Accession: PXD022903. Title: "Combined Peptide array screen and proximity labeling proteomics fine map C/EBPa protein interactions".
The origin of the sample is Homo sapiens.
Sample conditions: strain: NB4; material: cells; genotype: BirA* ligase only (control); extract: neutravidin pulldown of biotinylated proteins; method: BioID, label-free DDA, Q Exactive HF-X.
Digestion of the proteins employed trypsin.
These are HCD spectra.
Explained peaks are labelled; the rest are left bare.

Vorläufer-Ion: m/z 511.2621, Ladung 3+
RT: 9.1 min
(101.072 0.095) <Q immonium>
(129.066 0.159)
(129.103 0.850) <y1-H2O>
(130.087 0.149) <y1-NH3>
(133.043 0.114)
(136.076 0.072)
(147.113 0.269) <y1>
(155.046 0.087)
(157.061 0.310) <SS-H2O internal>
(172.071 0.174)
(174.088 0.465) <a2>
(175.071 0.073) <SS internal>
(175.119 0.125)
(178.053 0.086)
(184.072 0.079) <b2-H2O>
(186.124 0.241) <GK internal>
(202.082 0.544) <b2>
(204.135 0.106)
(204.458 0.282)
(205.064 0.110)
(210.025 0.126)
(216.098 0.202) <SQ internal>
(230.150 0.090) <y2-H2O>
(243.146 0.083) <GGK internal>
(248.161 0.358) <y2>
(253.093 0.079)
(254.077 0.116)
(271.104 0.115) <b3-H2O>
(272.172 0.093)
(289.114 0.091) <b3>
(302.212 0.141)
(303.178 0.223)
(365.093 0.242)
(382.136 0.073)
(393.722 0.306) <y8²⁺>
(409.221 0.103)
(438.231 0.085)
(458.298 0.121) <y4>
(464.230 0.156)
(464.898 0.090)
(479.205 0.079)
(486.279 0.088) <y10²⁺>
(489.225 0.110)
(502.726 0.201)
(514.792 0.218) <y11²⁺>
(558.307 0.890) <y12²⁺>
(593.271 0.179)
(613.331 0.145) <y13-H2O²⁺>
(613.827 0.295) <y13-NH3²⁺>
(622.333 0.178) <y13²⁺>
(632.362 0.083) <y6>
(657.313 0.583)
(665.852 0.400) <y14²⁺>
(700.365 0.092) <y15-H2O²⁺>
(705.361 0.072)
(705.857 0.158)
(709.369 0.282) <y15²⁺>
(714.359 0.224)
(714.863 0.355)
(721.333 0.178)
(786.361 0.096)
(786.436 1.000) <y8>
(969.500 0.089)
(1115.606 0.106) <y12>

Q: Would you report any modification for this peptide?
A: None to report.

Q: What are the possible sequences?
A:
1. NSSQSGGKPGSSPITK (confidence 0.99)